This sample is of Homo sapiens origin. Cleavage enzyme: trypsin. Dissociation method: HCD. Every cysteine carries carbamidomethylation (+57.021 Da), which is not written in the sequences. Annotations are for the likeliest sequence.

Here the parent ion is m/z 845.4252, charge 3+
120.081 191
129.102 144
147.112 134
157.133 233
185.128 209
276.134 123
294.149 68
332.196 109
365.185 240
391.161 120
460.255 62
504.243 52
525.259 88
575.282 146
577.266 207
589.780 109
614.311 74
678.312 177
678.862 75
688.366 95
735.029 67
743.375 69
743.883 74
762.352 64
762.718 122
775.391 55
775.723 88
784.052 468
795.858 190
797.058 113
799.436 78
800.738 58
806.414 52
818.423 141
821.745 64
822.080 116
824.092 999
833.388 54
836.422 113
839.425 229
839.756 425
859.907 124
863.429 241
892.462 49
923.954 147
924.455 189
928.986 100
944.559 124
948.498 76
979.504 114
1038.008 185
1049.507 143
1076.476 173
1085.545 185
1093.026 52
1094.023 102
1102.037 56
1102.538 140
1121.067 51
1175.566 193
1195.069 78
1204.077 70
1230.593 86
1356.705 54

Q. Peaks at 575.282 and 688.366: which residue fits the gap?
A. Between the peaks lies a gap of 113.084, matching leucine or isoleucine (L/I), for which the residue mass is 113.084.

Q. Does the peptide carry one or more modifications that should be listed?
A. Yes. Modification list: oxidation on M21.

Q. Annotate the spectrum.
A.
| m/z | ion |
|---|---|
| 120.081 | Imm-F |
| 129.102 | y1-H2O |
| 147.112 | y1 |
| 157.133 | a2 |
| 185.128 | b2 |
| 276.134 | FQ internal |
| 294.149 | y2 |
| 332.196 | b3 |
| 365.185 | y3 |
| 391.161 | FQD internal |
| 460.255 | b4 |
| 504.243 | LFQD internal |
| 525.259 | y9++ |
| 575.282 | b5 |
| 577.266 | y5 |
| 589.780 | y10++ |
| 614.311 | y6-CH4SO |
| 678.312 | y6 |
| 678.862 | b12++ |
| 688.366 | b6 |
| 735.029 | y19+++ |
| 784.052 | y20+++ |
| 795.858 | y14++ |
| 799.436 | b7-NH3 |
| 806.414 | y7 |
| 821.745 | y21+++ |
| 822.080 | y21+++ iso1 |
| 824.092 | parent-CH4SO+++ |
| 836.422 | b14++ |
| 839.425 | parent-H2O+++ |
| 839.756 | parent-NH3+++ |
| 859.907 | y15++ |
| 863.429 | y8 |
| 923.954 | y16++ |
| 924.455 | y16++ iso1 |
| 928.986 | b16++ |
| 944.559 | b8 |
| 979.504 | b17++ |
| 1038.008 | y18++ |
| 1049.507 | y9 |
| 1085.545 | b19++ |
| 1093.026 | y19-H2O++ |
| 1102.037 | y19++ |
| 1102.538 | y19++ iso1 |
| 1121.067 | b20++ |
| 1175.566 | y20++ |
| 1356.705 | b12 |

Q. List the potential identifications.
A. {"ALFQDIKKPAEDEWGKTPDAM[Oxidation]K": 0.99}